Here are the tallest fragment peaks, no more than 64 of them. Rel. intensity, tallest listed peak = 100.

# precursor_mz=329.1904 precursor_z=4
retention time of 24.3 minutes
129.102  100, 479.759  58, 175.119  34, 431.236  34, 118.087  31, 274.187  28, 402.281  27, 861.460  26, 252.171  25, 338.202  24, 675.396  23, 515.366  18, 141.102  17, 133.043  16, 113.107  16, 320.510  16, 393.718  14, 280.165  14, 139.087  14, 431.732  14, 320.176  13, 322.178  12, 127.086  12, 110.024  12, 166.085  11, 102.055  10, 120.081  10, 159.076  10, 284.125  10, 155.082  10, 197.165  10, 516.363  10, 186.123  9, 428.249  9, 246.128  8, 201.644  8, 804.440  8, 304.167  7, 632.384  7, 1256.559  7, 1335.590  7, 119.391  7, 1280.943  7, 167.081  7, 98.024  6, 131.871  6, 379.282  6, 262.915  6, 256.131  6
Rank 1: NLKPGEC(cam)LKVR - confident
Modified residues: carbamidomethylation on C7 | Elemental formula: C56H100N18O16S | Monoisotopic mass: 1312.7285 Da | Explained intensity: 44% | Cleavages seen: 8 of 10 | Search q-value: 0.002 | Protein's organism: Mus musculus | Specificity: one end was not made by the enzyme
Peak assignments: E immonium at 102.06, C(cam) immonium at 133.04, y1 at 175.12, y3++ at 201.64, y2 at 274.19, int. PGE at 284.13, b6++ at 320.18, y5++ at 338.20, y6-H2O++ at 393.72, y3 at 402.28, y7++ at 431.24, y8++ at 479.76, y4 at 515.37, y5 at 675.40, y6 at 804.44, y7 at 861.46

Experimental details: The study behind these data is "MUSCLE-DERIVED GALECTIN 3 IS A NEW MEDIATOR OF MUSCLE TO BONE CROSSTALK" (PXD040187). The sample was prepared from Mus musculus. The proteins had been digested by trypsin. Data were collected on Q Exactive.